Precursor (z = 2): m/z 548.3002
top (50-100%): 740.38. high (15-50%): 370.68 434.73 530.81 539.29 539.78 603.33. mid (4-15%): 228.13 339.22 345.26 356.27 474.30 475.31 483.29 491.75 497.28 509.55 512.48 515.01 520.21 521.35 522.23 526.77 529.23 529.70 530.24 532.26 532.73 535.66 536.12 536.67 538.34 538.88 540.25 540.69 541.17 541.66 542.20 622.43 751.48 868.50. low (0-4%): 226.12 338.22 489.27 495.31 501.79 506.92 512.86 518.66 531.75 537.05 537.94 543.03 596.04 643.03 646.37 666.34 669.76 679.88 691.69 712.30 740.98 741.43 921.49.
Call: LNKHEEGLR (secure)
Mods: none | Precursor error: +2.4 ppm | Share of listed intensity explained: 49% | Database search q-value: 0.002 | Residues the ladder does not order: G7-L8
Marked peaks: 345.26 y3; 474.30 y4; 603.33 y5; 740.38 y6; 370.68 y6²⁺; 868.50 y7; 434.73 y7²⁺; 491.75 y8²⁺; 228.13 b2; 356.27 b3; 622.43 b5; 751.48 b6; 921.49 b8; 338.22 b3-H2O; 339.22 b3-NH3; 539.78 precursor-H2O²⁺

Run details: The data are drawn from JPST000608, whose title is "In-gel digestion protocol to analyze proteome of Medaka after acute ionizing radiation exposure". Adult wild-type Medaka were either sham-exposed or acutely exposed to 0.5 Gy of caesium-137 gamma radiation, then dissected 24 h later into carcasses, organs and intestines. Tissue proteomes were compared by SDS-PAGE lane fractionation, in-gel tryptic digestion and LC-MS/MS to find radiation-responsive proteins. Protease used: trypsin. Low-resolution MS/MS; allow 0.5 m/z on fragment masses.